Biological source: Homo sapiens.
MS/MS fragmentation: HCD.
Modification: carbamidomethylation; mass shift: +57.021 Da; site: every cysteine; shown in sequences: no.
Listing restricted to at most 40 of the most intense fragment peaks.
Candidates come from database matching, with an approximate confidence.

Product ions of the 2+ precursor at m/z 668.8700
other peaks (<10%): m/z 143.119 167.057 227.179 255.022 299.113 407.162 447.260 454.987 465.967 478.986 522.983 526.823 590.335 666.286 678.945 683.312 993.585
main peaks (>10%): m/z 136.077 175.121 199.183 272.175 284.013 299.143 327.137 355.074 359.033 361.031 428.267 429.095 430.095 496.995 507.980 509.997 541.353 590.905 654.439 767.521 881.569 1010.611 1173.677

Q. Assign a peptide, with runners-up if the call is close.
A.
1. YYENILLGVPR	0.99

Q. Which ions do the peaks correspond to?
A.
136.077: imm. Y
175.121: y1
199.183: IL-CO internal
227.179: IL internal
272.175: y2
299.143: a2
327.137: b2
407.162: YEN internal
428.267: y4
541.353: y5
654.439: y6
666.286: b5-NH3
683.312: b5
767.521: y7
881.569: y8
993.585: y9-NH3
1010.611: y9
1173.677: y10

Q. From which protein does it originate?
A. Polycystin-2-like protein 2 (PKD2L2, Q9NZM6), residues 120 to 130.

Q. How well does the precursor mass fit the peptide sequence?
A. Referenced to the computed m/z of 668.8666, the error is +5.1 ppm.

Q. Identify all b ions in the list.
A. b2 and b5.